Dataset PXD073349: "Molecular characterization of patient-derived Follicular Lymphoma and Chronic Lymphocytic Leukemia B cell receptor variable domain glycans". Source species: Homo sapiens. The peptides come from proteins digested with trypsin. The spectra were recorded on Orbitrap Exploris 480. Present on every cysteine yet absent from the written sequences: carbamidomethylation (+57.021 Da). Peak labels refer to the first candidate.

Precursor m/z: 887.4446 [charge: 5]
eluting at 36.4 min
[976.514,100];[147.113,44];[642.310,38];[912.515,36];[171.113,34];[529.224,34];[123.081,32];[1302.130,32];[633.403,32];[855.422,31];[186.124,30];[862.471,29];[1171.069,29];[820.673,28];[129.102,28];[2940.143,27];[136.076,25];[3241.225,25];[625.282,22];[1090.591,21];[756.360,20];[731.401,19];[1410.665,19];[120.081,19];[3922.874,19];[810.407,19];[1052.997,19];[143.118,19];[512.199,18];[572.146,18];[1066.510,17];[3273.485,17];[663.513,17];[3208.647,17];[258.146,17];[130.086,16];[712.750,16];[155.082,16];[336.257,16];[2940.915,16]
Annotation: y1 +K = 147.113, y5 = 633.403, y7 +ND = 862.471, y8 +N = 976.514, b2 +LG = 171.113, b5 +EDN = 529.224, b6 +I = 642.310, b7 +N = 756.360, b8 +V = 855.422, y1-H2O = 129.102, y1-NH3 = 130.086, y6-NH3 = 731.401, y8-CH4SO = 912.515, b5-NH3 = 512.199, b6-NH3 = 625.282, b10-NH3 = 1066.510, a2 = 143.118, immonium F = 120.081, immonium Y = 136.076
Best candidate: LGEDNINVVEGNEQFISASKSIVHPSYNSNTLNNDIM[+15.9949]LIK (60%) or something unlisted (40%)
Precursor neutral mass: 4432.187 Da